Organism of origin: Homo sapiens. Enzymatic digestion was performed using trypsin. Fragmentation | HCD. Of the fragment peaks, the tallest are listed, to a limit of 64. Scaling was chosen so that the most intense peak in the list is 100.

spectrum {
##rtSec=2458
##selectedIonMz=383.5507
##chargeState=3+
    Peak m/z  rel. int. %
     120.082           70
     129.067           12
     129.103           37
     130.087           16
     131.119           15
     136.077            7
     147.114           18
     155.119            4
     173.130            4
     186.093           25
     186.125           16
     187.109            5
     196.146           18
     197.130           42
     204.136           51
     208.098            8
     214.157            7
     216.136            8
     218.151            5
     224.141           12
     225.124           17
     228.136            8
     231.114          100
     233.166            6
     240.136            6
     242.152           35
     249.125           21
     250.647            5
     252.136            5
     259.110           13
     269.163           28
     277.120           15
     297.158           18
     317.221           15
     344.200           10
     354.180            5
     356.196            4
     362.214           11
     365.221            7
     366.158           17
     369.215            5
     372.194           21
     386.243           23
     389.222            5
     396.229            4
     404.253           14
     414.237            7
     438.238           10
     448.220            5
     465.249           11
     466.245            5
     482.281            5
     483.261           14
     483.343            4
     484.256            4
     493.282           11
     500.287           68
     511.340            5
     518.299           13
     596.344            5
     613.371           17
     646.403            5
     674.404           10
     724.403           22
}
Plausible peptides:
- EFLQINSLGK - 0.99
Modified residues: none | Calculated mass: 1147.6237 Da | Precursor error: +5.7 ppm | Bonds covered: 6 of 9 | Residues whose order the peaks leave open: E1-F2, L3-I5
Peak assignments: 120.082 is imm F; 129.103 is y1-H2O; 130.087 is y1-NH3; 147.114 is y1; 186.125 is y2-H2O; 187.109 is y2-NH3; 204.136 is y2; 249.125 is a2; 250.647 is y5-H2O++; 259.110 is b2-H2O; 277.120 is b2; 317.221 is y3; 356.196 is int QIN; 362.214 is a3; 372.194 is b3-H2O; 386.243 is y4-H2O; 389.222 is int FLQ; 404.253 is y4; 500.287 is y5-H2O; 518.299 is y5; 613.371 is y6-H2O